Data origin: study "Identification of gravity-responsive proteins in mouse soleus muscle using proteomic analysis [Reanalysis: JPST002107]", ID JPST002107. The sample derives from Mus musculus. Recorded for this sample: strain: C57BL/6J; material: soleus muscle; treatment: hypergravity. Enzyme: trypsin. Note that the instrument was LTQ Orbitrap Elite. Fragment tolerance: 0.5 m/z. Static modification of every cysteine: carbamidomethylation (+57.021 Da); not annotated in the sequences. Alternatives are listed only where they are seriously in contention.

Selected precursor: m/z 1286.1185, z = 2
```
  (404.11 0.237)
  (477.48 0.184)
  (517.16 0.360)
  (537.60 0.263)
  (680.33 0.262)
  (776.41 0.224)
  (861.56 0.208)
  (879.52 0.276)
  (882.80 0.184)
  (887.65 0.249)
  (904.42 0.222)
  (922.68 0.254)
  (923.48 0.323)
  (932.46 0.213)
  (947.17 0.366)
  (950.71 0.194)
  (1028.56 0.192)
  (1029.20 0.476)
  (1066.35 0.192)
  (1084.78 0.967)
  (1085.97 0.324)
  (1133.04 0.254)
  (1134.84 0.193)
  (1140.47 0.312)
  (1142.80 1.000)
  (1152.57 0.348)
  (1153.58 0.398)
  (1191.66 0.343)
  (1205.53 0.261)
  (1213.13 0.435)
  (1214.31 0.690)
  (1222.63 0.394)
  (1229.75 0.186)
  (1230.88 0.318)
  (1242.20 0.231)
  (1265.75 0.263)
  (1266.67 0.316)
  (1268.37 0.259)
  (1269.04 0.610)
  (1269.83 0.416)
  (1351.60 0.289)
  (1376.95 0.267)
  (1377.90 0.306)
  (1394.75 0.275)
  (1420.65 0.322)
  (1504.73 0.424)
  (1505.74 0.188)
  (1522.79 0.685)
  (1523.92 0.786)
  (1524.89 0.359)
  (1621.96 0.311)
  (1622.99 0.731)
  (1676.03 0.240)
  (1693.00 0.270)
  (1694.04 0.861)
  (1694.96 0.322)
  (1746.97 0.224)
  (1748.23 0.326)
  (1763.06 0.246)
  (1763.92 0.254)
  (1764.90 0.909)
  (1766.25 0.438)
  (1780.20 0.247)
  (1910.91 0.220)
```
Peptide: [Acetyl]-MDDIYKAAVEQLTEEQKNEFK
ID confidence: 0.99
Other possibilities: none found
Modified residues: acetylation on the N-terminus | Chemical formula: C112H175N27O40S | Monoisotopic mass: 2570.2210 Da | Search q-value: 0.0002 | From protein: Troponin C, slow skeletal and cardiac muscles (Tnnc1, P19123) | Location: 1-21 | Species: Mus musculus | Precursor neutral mass: 2570.222 Da | Order not shown by the fragments: M1-D3, E10-Q11, T13-F20
Ion assignments:
1152.57,y_9
1265.75,y_10
1522.79,y_12
1621.96,y_13
1693.00,y_14
882.80,y_15 2+
1084.78,y_18 2+
404.11,b_3
517.16,b_4
680.33,b_5
879.52,b_7
950.71,b_8
1213.13,b_20 2+
776.41,y_6-NH3
904.42,y_7-H2O
1746.97,y_15-NH3
1133.04,y_19-H2O 2+
861.56,b_7-H2O
932.46,b_8-H2O
922.68,y_7 or a_8
1523.92,y_12 13C